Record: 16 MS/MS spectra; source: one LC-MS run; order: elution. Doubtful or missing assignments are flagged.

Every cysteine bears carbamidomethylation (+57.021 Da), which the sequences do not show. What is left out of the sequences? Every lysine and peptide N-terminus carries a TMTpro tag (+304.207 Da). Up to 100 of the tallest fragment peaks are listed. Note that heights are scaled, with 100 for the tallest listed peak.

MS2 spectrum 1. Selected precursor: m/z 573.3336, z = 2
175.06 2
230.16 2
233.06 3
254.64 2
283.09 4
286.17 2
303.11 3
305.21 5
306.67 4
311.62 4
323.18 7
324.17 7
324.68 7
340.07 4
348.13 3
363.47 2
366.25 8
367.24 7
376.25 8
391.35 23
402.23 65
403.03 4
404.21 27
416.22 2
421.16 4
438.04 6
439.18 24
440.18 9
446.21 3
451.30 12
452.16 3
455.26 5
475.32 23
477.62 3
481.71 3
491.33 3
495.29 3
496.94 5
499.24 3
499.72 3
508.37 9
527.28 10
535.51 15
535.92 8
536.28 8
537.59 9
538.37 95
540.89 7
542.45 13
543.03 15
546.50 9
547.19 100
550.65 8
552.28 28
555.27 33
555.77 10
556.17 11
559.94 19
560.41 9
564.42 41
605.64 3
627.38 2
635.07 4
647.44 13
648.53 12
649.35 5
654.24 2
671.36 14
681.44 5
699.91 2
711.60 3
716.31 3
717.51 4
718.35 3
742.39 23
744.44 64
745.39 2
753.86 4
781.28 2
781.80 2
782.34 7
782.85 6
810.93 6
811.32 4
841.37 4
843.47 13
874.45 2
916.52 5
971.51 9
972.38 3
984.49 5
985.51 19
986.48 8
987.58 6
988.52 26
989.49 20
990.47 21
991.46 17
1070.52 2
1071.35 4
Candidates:
- VAPGDVQR - 50%
Matched peaks: 175.06 y1, 286.17 y2-NH3, 303.11 y2, 376.25 a1, 402.23 y3, 403.03 y3 M+1, 404.21 b1, 475.32 b2, 499.24 y4-H2O, 564.42 p-H2O++, 671.36 y6, 742.39 y7, 744.44 b5, 745.39 b5 M+1, 843.47 b6, 971.51 b7, 972.38 b7 M+1

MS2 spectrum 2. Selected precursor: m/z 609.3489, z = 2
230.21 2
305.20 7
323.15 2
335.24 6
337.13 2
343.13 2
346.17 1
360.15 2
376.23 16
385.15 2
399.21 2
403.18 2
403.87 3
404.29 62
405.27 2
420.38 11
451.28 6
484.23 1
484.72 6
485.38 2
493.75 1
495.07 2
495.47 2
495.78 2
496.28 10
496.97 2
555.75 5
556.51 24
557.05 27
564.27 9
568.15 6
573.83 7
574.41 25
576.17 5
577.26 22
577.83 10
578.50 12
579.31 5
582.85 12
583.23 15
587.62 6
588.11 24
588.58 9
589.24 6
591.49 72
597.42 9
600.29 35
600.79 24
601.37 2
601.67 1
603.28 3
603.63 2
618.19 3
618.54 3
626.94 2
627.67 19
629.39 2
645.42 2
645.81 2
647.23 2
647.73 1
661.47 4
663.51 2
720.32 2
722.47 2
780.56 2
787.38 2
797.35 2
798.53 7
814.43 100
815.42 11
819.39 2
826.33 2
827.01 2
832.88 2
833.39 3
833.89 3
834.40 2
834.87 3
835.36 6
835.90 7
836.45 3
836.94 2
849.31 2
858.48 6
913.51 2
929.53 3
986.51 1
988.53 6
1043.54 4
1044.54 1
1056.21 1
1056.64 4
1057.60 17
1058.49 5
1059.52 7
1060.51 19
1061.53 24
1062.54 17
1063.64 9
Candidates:
- VPGAASAANR - 45%
Matched peaks: 343.13 y3-NH3, 376.23 a1, 404.29 b1, 405.27 b1 M+1, 600.29 p-H2O++, 629.39 b4, 814.43 y9, 815.42 y9 M+1, 858.48 b7, 929.53 b8, 1043.54 b9, 1044.54 b9 M+1

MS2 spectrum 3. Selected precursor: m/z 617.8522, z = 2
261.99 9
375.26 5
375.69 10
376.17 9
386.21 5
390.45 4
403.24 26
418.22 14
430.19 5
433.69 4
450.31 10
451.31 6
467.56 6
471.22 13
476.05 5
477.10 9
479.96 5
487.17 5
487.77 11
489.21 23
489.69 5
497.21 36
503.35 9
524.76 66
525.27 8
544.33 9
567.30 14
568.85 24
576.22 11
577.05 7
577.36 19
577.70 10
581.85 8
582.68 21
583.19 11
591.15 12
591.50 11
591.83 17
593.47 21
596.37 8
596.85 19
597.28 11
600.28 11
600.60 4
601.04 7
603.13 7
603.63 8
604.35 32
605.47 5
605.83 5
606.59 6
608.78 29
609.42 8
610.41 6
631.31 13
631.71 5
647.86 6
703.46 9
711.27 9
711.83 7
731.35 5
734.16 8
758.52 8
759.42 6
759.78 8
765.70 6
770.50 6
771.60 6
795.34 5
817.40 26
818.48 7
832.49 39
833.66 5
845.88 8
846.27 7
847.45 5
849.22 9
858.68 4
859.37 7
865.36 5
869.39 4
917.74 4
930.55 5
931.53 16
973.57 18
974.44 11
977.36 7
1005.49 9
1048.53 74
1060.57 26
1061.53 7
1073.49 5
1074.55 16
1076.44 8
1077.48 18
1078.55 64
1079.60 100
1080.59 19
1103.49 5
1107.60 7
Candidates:
- LGEVEVER - 70%
Matched peaks: 386.21 y3-NH3, 403.24 y3, 418.22 b1, 604.35 b3, 605.47 b3 M+1, 608.78 p-H2O++, 631.31 y5, 703.46 b4, 817.40 y7, 818.48 y7 M+1, 832.49 b5, 833.66 b5 M+1, 931.53 b6, 1060.57 b7, 1061.53 b7 M+1

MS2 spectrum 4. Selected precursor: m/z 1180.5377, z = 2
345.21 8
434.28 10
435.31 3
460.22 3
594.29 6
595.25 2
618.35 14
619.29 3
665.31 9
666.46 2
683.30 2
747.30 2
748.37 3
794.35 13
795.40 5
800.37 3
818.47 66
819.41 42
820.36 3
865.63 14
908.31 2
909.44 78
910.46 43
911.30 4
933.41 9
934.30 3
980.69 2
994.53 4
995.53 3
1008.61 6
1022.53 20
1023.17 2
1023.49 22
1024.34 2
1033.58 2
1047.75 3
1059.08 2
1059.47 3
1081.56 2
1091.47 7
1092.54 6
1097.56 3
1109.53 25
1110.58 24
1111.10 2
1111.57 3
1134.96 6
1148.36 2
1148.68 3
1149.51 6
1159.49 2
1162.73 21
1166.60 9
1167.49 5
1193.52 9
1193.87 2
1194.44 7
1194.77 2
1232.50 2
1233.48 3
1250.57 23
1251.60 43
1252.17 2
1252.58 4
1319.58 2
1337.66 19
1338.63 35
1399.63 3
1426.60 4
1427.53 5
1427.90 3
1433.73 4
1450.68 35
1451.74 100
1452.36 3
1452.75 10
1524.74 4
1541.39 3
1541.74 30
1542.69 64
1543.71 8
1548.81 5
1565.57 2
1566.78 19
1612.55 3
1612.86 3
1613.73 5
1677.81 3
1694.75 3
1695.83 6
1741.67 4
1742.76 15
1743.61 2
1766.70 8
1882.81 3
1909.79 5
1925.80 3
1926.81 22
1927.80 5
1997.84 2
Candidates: no reliable match

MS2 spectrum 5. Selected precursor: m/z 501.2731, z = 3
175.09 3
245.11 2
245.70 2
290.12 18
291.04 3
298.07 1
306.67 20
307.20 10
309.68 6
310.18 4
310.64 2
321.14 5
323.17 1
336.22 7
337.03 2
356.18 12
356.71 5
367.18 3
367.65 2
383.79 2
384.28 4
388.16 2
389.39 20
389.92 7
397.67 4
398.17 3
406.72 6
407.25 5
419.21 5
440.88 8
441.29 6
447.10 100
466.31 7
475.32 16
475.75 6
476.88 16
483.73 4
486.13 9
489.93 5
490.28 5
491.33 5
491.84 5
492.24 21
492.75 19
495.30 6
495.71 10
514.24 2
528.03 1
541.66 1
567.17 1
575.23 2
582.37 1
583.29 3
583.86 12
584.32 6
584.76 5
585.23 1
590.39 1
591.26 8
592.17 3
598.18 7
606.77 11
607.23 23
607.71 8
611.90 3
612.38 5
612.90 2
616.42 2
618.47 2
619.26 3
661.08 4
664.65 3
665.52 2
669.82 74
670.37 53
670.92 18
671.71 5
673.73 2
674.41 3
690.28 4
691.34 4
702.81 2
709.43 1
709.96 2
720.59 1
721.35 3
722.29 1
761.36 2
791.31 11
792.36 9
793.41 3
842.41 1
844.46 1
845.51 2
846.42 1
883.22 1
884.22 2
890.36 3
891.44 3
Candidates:
- AVHVTVWDDR - 70%
Matched peaks: 175.09 y1, 290.12 y2, 306.67 b3++, 356.18 b4++, 447.10 a2 or b6-H2O++, 475.32 b2, 591.26 y4, 592.17 y4 M+1, 607.23 b8++, 612.38 b3, 690.28 y5, 791.31 y6, 890.36 y7

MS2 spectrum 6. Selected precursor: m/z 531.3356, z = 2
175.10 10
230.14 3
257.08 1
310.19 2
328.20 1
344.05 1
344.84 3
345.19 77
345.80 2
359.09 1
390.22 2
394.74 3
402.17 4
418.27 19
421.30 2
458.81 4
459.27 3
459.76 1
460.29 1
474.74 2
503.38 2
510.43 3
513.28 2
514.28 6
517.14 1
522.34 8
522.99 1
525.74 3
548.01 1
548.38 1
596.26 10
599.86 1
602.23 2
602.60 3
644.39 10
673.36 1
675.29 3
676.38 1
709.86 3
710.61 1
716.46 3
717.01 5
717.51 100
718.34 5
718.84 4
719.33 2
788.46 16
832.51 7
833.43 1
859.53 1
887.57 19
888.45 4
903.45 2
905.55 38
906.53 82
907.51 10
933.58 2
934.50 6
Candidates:
- LIADAVR - 30%
- LLADAVR - 30%
Matched peaks for the leading candidate: 175.10 y1, 345.19 y3, 418.27 b1, 503.38 a2, 514.28 y5-NH3, 522.34 p-H2O++, 644.39 y6, 717.51 b4, 718.34 b4 M+1, 788.46 b5, 887.57 b6, 888.45 b6 M+1

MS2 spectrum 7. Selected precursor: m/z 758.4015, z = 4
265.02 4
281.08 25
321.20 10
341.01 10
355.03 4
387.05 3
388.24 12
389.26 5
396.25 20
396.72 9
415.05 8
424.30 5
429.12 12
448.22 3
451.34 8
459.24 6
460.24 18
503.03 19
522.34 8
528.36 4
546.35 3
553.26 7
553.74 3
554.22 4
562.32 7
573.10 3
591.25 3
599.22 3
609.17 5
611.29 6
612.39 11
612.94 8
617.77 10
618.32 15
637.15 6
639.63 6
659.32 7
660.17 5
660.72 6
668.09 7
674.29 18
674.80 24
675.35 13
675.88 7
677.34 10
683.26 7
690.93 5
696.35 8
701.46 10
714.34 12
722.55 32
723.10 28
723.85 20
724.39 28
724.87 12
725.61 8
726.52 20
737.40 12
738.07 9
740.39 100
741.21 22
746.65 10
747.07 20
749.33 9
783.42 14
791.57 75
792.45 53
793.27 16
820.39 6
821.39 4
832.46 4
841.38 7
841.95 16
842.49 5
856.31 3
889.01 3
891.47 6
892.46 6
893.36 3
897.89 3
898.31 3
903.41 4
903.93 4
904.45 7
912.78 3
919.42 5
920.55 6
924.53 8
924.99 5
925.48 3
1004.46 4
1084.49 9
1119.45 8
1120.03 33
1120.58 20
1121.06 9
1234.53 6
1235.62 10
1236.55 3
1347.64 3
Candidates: none found

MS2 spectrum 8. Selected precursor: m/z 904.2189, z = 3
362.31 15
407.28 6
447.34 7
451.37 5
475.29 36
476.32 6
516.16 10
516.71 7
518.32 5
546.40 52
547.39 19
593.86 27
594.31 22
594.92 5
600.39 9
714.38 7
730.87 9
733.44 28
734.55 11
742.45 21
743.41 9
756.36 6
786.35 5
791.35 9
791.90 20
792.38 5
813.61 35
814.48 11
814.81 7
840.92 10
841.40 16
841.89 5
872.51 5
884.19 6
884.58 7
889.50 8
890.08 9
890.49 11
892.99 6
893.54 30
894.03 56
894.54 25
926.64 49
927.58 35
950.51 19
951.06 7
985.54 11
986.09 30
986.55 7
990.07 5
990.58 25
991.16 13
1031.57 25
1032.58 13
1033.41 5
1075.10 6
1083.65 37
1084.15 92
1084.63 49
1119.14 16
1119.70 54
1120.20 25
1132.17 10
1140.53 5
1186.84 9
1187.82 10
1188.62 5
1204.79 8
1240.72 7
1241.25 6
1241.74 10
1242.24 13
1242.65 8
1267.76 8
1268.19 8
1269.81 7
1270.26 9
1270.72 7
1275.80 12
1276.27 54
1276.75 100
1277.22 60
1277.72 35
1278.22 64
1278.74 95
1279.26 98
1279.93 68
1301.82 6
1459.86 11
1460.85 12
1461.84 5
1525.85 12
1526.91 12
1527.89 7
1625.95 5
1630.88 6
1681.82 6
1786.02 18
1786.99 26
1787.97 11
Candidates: not identified

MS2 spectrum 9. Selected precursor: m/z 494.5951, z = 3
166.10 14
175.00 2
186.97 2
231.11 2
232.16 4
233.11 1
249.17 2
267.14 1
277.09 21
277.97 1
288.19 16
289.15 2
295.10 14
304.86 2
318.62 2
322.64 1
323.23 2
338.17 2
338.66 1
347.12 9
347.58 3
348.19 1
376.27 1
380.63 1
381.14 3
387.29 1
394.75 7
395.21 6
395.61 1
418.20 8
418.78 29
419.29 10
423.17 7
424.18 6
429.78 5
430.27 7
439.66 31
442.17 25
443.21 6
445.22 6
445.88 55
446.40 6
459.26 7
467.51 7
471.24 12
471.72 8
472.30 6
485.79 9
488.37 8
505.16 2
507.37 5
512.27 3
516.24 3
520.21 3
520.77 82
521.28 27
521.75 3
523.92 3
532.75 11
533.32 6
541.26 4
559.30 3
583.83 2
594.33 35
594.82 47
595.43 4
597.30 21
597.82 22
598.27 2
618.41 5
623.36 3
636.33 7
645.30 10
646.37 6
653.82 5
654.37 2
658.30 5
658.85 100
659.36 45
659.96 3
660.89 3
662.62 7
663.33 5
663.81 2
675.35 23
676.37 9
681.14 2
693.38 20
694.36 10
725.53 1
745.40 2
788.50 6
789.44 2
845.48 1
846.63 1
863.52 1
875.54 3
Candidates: no reliable match

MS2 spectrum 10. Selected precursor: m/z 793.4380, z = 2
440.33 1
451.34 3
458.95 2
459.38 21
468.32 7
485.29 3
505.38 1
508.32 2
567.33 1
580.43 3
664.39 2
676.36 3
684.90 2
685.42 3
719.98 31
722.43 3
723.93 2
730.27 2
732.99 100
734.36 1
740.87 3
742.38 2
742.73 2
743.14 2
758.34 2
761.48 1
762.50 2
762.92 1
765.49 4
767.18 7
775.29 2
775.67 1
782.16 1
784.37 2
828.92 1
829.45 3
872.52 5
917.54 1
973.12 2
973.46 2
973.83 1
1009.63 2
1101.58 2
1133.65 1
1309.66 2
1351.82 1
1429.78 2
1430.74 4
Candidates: no peptide assigned

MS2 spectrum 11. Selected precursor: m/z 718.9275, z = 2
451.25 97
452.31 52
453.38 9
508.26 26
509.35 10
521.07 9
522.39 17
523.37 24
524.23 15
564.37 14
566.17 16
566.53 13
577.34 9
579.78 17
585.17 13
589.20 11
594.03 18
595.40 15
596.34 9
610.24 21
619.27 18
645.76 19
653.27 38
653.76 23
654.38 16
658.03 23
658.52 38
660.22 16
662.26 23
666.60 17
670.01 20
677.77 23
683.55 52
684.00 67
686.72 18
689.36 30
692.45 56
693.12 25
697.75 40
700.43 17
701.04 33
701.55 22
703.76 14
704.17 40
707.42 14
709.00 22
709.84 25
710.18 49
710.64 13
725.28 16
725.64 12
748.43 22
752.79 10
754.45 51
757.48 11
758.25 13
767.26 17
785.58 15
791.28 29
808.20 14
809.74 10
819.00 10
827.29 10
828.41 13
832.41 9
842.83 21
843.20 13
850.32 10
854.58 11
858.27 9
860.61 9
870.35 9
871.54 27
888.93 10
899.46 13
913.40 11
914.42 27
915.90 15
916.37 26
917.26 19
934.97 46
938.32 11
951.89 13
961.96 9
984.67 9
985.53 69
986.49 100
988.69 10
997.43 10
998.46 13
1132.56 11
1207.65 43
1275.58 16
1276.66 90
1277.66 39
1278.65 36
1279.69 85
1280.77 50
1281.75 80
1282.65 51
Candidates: not identified

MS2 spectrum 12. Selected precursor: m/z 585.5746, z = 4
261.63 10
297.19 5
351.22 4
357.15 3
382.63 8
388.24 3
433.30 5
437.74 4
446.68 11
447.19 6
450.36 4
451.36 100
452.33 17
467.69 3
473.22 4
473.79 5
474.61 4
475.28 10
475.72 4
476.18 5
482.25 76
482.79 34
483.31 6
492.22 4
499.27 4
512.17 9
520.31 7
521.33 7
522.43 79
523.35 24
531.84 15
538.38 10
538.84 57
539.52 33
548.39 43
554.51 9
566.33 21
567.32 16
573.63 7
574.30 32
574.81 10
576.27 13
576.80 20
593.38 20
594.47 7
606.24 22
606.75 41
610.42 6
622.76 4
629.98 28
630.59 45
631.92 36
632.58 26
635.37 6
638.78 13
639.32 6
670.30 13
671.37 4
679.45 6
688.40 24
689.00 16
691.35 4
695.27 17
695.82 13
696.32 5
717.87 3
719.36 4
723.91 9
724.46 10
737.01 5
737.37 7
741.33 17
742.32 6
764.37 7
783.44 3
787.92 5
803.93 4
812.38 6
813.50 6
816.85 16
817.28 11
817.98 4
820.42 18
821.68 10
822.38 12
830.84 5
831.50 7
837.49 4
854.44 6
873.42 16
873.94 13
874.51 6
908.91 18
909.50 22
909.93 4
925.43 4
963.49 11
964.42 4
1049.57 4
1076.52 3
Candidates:
- QSDEQALAELQDLAAK at M+1 - 90%
Modifications: only the fixed ones | Backbone bonds with an ion: 14 of 15
Matched peaks: 451.36 y1, 452.33 y1 M+1, 475.28 y6++, 520.31 b2, 522.43 y2, 523.35 y2 M+1, 531.84 y7++, 538.84 b7++, 574.30 b8++, 593.38 y3, 594.47 y3 M+1, 629.98 b9-H2O++, 631.92 y9++, 635.37 b3, 638.78 b9++, 688.40 y10++ or y4-H2O, 695.27 b10++, 723.91 y11++, 764.37 b4, 816.85 b12++, 821.68 y5, 873.42 b13++, 908.91 b14++, 963.49 b6, 964.42 b6 M+1, 1076.52 b7

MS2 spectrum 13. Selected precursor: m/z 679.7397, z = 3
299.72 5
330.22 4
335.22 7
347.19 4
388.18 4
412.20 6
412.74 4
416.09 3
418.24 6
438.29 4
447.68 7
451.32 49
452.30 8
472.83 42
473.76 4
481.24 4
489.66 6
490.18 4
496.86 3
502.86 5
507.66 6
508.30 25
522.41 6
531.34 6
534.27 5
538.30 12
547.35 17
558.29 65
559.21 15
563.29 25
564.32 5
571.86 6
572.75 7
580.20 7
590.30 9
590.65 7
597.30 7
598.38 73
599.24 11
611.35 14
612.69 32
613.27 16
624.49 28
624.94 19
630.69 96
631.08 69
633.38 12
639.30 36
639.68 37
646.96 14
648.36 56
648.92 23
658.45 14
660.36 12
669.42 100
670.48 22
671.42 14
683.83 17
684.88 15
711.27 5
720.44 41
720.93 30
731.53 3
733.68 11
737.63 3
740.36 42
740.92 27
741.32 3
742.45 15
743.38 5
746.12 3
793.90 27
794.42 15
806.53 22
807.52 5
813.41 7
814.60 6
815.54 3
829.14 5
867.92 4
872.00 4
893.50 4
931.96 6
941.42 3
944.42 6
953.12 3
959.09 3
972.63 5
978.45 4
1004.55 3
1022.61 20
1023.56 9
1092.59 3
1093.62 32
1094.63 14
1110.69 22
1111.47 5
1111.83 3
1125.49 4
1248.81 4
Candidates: unassigned

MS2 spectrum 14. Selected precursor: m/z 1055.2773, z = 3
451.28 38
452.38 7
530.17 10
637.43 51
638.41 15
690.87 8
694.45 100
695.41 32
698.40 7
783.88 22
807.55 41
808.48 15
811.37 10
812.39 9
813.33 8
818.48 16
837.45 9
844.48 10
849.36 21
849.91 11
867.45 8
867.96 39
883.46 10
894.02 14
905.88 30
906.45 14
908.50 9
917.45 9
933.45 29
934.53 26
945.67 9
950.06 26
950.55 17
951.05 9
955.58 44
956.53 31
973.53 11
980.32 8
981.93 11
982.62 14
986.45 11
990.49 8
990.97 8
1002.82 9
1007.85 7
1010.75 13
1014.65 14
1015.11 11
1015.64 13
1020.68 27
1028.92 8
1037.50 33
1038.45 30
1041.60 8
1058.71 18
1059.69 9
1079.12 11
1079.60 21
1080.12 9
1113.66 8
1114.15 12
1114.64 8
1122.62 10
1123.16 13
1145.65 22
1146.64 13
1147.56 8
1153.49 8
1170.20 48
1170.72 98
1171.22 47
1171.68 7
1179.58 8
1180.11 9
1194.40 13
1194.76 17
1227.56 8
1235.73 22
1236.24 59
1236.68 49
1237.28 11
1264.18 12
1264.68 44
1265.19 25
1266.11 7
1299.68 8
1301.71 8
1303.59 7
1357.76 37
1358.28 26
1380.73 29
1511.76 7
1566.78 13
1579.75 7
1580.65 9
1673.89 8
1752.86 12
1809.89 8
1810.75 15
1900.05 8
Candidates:
- IAGQGLTLSPTTEVLLEESILGWK - 90%
Modifications: only the fixed ones | Backbone bonds with an ion: 13 of 23 | Taxon: Streptomyces formicae
Matched peaks: 451.28 y1, 452.38 y1 M+1, 637.43 y2, 638.41 y2 M+1, 694.45 y3, 695.41 y3 M+1, 807.55 y4, 808.48 y4 M+1, 837.45 b14++, 844.48 b6, 945.67 b7, 950.06 b16++, 990.49 y6-NH3, 1007.85 y6, 1014.65 b17++, 1041.60 b8-NH3, 1058.71 b8, 1059.69 b8 M+1, 1079.60 b18++, 1113.66 b19-H2O++, 1122.62 b19++, 1145.65 b9, 1146.64 b9 M+1, 1170.20 b20-H2O++, 1179.58 b20++, 1235.73 b21++, 1264.68 b22++

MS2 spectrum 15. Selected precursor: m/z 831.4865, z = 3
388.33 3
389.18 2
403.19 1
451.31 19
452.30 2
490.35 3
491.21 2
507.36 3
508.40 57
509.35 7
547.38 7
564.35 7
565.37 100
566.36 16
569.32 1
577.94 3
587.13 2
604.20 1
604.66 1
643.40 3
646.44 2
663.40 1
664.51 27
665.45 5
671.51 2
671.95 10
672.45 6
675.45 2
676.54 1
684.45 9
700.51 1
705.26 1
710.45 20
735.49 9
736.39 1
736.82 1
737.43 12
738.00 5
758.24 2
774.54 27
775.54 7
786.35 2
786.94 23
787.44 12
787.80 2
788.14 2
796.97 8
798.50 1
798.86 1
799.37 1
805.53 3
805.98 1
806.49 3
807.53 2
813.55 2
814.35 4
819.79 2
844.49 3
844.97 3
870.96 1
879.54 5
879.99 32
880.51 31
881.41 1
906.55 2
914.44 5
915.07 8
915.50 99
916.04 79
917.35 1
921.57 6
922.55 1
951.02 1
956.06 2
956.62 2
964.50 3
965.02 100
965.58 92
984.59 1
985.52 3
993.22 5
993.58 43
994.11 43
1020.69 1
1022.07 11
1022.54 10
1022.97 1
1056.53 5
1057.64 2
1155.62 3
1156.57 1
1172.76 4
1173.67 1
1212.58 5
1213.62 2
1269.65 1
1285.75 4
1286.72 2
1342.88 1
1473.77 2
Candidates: no confident match

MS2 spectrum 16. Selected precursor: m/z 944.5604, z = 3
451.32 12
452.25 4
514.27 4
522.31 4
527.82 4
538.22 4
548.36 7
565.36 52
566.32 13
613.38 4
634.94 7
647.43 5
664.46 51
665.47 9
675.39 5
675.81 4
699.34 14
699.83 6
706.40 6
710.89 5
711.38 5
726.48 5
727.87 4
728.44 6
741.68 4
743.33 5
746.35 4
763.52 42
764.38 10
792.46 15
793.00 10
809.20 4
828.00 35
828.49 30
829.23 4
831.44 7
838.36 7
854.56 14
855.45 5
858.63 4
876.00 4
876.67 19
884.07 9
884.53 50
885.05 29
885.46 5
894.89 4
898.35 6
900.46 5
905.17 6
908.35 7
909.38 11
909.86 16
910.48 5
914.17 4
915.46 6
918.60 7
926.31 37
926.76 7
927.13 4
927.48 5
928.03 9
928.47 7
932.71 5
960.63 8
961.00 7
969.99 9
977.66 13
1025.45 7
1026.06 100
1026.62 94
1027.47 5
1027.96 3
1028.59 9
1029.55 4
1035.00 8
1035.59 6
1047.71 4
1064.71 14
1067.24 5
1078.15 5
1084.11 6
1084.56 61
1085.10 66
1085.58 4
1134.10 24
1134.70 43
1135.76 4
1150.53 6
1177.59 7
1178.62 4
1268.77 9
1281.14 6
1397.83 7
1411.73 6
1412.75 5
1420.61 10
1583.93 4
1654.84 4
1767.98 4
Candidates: unknown

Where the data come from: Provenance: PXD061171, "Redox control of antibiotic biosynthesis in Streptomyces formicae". Species sampled: Streptomyces formicae. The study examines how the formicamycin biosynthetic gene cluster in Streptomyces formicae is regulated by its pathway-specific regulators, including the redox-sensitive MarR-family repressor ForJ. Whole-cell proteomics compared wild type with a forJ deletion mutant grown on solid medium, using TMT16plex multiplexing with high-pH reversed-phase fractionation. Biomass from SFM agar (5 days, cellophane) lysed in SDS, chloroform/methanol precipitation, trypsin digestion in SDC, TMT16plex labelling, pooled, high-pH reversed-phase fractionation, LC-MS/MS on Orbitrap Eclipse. Digested with trypsin. Instrument used: Orbitrap Eclipse. Fragmentation used: CID. Low-resolution MS/MS; allow 0.5 m/z on fragment masses.